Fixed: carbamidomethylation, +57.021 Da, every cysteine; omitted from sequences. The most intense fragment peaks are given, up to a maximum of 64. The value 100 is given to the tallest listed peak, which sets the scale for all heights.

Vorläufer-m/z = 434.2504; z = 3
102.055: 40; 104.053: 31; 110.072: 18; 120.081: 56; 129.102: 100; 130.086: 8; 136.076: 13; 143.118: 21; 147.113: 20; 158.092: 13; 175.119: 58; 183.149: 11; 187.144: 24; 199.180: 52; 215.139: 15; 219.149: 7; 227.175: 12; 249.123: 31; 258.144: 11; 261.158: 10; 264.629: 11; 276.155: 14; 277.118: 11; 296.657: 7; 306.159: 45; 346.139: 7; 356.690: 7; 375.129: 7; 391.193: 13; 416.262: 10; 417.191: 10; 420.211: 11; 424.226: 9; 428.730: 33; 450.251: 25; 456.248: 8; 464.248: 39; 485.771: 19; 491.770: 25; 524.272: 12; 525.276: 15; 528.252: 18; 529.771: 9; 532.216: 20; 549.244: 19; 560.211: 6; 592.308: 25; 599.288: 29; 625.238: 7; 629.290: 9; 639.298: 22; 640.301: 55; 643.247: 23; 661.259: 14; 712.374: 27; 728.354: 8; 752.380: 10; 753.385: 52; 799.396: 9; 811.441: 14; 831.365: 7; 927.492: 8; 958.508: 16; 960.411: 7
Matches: {"KTLFVLAHTDR": "99%"}
Protein: Toll-like receptor 9 (Tlr9, Q9EQU3)
Position in protein: 932-942
Protein's organism: Mus musculus
Precursor neutral mass: 1299.729 Da
Peak annotations: 110.072 immonium H | 120.081 immonium F | 158.092 y1-NH3 | 175.119 y1 | 264.629 y4^2+ | 356.690 y6^2+ | 391.193 y3 | 528.252 y4 | 599.288 y5 | 712.374 y6 | 811.441 y7 | 958.508 y8

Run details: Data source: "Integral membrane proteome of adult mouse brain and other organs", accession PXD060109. The analysed material came from Mus musculus. Digested with trypsin.